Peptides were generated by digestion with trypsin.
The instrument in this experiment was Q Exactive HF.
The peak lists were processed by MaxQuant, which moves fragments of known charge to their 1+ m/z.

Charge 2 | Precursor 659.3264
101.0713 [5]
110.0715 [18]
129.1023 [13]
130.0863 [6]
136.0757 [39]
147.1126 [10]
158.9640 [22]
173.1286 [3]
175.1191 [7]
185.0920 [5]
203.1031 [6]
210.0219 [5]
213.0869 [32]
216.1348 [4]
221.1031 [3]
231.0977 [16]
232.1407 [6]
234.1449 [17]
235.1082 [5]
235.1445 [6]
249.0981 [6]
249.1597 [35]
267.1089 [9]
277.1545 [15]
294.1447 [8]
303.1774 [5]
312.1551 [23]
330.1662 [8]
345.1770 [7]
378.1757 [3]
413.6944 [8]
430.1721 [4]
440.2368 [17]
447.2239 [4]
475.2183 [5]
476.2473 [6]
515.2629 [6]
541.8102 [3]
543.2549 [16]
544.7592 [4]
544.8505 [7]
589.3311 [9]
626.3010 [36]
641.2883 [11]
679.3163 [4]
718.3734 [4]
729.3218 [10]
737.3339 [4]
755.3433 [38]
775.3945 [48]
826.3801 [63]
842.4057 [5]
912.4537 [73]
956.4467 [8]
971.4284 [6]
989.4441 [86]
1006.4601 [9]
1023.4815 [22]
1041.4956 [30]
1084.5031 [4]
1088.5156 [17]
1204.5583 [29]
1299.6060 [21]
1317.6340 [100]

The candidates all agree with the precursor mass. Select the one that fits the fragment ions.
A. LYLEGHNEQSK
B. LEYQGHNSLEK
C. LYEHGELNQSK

C: LYEHGELNQSK.

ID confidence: very strong, 99%
Ion assignments: 101.0713 [imm. Q] | 110.0715 [imm. H] | 129.1023 [y1-H2O] | 130.0863 [y1-NH3] | 136.0757 [imm. Y] | 147.1126 [y1] | 216.1348 [y2-H2O] | 234.1449 [y2] | 249.1597 [a2] | 277.1545 [b2] | 345.1770 [y3-NH3] | 430.1721 [internal YEH] | 476.2473 [y4] | 515.2629 [a4] | 543.2549 [b4] | 589.3311 [y5] | 718.3734 [y6] | 729.3218 [b6] | 775.3945 [y7] | 842.4057 [b7] | 912.4537 [y8] | 956.4467 [b8] | 1023.4815 [y9-H2O] | 1041.4956 [y9] | 1084.5031 [b9] | 1204.5583 [y10]